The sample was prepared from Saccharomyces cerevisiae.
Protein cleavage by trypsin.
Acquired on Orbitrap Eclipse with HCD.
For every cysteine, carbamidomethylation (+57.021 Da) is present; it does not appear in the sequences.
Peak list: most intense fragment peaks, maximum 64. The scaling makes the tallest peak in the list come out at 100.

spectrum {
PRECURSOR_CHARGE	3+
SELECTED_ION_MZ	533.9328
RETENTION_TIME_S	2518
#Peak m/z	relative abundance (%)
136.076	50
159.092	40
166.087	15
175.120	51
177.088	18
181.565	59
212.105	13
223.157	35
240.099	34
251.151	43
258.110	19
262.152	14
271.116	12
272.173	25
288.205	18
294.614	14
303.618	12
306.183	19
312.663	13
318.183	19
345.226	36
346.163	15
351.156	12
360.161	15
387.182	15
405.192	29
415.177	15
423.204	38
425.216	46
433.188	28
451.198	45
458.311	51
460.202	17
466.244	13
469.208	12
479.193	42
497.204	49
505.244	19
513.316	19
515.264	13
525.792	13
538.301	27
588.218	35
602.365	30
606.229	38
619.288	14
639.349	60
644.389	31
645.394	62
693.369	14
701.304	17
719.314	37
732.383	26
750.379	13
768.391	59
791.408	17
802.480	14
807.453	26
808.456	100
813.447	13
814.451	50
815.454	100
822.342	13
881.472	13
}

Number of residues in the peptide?
13 residues.

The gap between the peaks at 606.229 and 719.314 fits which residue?
A residue mass of 113.084, that of leucine or isoleucine (L/I), matches the observed gap of 113.085.

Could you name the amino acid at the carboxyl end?
R = arginine.

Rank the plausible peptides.
EHSHDIIETIYSR (confident, 99%)

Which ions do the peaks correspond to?
136.076 -> immonium Y | 175.120 -> y1 | 262.152 -> y2 | 294.614 -> b5-H2O^2 | 303.618 -> b5^2 | 351.156 -> b6-H2O^2 | 360.161 -> b6^2 | 425.216 -> y3 | 538.301 -> y4 | 588.218 -> b5-H2O | 606.229 -> b5 | 639.349 -> y5 | 701.304 -> b6-H2O | 719.314 -> b6 | 750.379 -> y6-H2O | 768.391 -> y6 | 881.472 -> y7